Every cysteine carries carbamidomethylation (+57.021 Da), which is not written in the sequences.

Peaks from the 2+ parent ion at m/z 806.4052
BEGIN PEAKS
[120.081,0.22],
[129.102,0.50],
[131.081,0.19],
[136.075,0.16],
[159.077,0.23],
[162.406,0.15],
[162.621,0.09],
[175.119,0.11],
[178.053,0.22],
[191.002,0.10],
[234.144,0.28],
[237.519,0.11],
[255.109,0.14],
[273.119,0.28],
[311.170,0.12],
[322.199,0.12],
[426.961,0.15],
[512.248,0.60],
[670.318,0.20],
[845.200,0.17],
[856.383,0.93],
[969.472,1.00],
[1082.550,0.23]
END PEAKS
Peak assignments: immonium F (120.081), y(1)-H2O (129.102), a(2) (131.081), b(2) (159.077), y(2) (234.144), int(GNT-H2O) (255.109), int(GNT) (273.119), y(4) (512.248), y(6) (670.318), y(8) (856.383), y(9) (969.472), y(10) (1082.550)
Proposed peptide: SAVGNTILGESAFMSK
Certainty: 90%
Close rivals: none
Calculated mass: 1610.7974 Da | Protein's organism: Salmo salar | Precursor neutral mass: 1610.796 Da | Order taken from the database: S1-A2, V3-T6, G9-E10, S11-A12, F13-M14, S15-K16

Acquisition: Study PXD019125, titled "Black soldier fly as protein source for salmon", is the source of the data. The sample comes from Salmo salar. The study tested how diets with graded levels of black soldier fly larvae meal or paste, replacing part of the protein of a fishmeal and plant protein control diet, affect gut health, immune response and the skin mucus proteome of pre-smolt Atlantic salmon. Seven diets (two controls, three larvae meal levels, two larvae paste levels) were fed to triplicate tanks for seven weeks, and skin mucus from three fish per diet was analysed by label-free proteomics. Conditions of this sample: material: skin mucus; time: 7 weeks of feeding. Protein cleavage by trypsin. Recorded with HCD fragmentation (instrument: Q Exactive).